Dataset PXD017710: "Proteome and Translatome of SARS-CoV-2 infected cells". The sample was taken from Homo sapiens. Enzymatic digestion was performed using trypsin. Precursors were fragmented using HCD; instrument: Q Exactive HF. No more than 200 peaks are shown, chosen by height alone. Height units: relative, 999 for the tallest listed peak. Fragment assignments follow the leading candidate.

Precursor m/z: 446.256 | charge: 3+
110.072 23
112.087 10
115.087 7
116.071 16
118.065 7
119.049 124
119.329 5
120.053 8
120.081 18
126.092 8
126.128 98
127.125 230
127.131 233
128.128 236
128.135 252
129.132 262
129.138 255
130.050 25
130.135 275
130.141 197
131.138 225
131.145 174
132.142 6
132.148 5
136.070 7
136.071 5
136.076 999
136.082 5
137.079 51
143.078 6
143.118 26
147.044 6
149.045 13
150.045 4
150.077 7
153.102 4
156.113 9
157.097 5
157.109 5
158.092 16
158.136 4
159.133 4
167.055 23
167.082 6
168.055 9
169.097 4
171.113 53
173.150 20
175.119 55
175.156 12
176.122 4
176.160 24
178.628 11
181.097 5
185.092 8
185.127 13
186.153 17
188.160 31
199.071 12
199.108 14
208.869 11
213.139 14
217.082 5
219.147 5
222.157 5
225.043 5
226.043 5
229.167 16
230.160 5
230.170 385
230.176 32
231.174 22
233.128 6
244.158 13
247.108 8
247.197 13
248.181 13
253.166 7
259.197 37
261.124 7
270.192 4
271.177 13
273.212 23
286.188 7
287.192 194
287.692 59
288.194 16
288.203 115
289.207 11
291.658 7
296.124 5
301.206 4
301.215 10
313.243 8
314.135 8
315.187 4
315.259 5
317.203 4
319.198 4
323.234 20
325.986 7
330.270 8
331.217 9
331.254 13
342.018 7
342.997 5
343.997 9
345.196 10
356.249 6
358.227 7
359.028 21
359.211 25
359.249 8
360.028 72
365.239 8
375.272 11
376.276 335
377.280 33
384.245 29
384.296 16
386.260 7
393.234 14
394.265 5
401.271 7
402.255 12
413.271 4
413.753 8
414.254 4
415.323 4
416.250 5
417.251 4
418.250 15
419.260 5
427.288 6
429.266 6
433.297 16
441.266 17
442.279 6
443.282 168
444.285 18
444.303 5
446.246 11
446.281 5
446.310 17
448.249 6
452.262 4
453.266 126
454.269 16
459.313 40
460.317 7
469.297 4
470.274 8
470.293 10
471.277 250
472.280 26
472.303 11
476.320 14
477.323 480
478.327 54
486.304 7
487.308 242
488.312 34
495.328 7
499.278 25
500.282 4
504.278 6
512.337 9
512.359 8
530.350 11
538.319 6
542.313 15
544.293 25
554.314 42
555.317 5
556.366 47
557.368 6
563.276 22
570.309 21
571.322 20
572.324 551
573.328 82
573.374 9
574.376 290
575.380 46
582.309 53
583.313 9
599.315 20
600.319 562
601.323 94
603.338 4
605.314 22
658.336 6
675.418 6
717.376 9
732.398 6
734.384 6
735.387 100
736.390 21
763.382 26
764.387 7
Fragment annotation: 376.276 y1, 477.323 y2, 574.376 y3, 287.192 b1, 384.245 b2, 471.277 b3, 600.319 b4, 763.382 b5, 359.249 y1-NH3, 459.313 y2-H2O, 230.160 y2-H2O^2, 556.366 y3-H2O, 453.266 b3-H2O, 582.309 b4-H2O, 259.197 a1, 356.249 a2, 443.282 a3, 572.324 a4, 735.387 a5, 157.097 internal-PS-CO, 167.082 internal-PS-H2O, 171.113 internal-PT-CO, 181.097 internal-PT-H2O, 185.092 internal-PS, 199.071 internal-SE-H2O, 199.108 internal-PT, 217.082 internal-SE, 233.128 internal-YP-CO, 261.124 internal-YP, 296.124 internal-PSE-H2O, 314.135 internal-PSE, 136.076 immonium Y, 230.170 cleaved tag, 126.128 reporter, 127.125 reporter, 127.131 reporter, 128.128 reporter, 128.135 reporter, 129.132 reporter, 129.138 reporter, 130.135 reporter, 130.141 reporter, 131.138 reporter, 131.145 reporter, 132.142 reporter isotope, 132.148 reporter isotope, 137.079 immonium Y isotope, 231.174 cleaved tag isotope, 288.194 b1 isotope, 377.280 y1 isotope, 444.285 a3 isotope, 454.269 b3-H2O isotope, 460.317 y2-H2O isotope, 472.280 b3 isotope, 478.327 y2 isotope, 557.368 y3-H2O isotope, 573.328 a4 isotope, 575.380 y3 isotope, 583.313 b4-H2O isotope, 601.323 b4 isotope, 736.390 a5 isotope, 764.387 b5 isotope
Peptide: [TMT6plex]-GPSEYPTK[TMT6plex] [99%]
Mods: a TMT 6/10/11-plex tag on the N-terminus and a TMT 6/10/11-plex tag on K8
Molecular formula: C55[13C]8H99N11[15N]2O18
Theoretical neutral mass: 1335.7440 Da
Intensity explained: 79%
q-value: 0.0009
Taxon: Homo sapiens
Neutral mass: 1335.746 Da
Stretches of unproven order: none